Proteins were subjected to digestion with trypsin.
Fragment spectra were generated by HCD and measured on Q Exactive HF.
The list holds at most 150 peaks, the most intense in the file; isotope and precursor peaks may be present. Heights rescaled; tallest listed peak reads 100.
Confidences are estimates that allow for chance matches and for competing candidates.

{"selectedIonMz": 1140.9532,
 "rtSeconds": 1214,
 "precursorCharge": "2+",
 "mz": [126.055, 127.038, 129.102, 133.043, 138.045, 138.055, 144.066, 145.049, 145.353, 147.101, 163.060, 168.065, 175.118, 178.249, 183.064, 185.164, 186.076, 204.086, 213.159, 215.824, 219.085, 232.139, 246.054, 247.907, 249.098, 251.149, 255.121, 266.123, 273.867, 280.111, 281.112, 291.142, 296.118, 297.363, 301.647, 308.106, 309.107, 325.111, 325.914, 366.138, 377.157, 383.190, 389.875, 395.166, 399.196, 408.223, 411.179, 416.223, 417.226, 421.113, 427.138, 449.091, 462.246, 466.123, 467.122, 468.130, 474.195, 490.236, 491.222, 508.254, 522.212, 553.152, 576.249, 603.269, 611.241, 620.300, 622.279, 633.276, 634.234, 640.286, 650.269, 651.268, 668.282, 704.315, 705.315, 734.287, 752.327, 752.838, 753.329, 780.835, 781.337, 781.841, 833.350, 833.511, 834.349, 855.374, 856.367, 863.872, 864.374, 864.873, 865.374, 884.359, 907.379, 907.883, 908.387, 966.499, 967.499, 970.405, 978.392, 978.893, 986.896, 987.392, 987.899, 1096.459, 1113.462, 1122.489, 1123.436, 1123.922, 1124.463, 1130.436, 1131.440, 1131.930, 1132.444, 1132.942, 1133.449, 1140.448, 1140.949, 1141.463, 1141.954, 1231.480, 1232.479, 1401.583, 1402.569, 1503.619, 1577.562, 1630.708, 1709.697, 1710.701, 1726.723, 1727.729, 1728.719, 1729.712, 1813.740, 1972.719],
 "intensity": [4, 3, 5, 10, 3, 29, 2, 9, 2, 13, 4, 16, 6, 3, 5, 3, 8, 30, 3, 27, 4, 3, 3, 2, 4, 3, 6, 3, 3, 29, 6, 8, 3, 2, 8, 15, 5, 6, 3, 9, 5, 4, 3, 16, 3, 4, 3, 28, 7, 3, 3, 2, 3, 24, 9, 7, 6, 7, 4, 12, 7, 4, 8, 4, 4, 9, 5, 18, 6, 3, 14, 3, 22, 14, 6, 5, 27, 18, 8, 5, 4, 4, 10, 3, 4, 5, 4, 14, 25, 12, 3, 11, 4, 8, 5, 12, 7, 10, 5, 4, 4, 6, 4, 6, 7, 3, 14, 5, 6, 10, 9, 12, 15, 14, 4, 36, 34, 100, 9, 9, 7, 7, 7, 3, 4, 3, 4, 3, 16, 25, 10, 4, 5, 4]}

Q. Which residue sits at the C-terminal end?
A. Residue: arginine (R).

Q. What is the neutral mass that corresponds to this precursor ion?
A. 2279.892 Da, i.e. (m/z − 1.00728) × 2.

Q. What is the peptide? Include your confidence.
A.
1. C[Carbamidomethyl]FC[Carbamidomethyl]SPNNGLTC[Carbamidomethyl]HEAGC[Carbamidomethyl]PSGR, 0.99

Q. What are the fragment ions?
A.
ion	m/z
y1+	175.118
y2+	232.139
y4+	416.223
y5+	576.249
y6+	633.276
y7+	704.315
y8+	833.350
y9+	970.405
y10+	1130.436
y11+	1231.480
y13+	1401.583
y16+	1726.723
y16++	863.872
y17+	1813.740
y17++	907.379
y18++	987.392
b2+	308.106
b13+	1577.562
y4-NH3+	399.196
y16-NH3+	1709.697
y18-H2O++	978.392
a1+	133.043
a2+	280.111
parent++	1140.949
HEAG internal	395.166
C[Carbamidomethyl]HE internal	427.138
a2+ isotope	281.112
b2+ isotope	309.107
y4+ isotope	417.226
y7+ isotope	705.315
y8+ isotope	834.349
y16++ isotope	864.374
y16++ 2nd isotope	864.873
y16++ 3rd isotope	865.374
y17++ isotope	907.883
y17++ 2nd isotope	908.387
y18-H2O++ isotope	978.893
y18++ isotope	987.899
y10+ isotope	1131.440
y11+ isotope	1232.479
y16-NH3+ isotope	1710.701
y16+ isotope	1727.729
y16+ 2nd isotope	1728.719
y16+ 3rd isotope	1729.712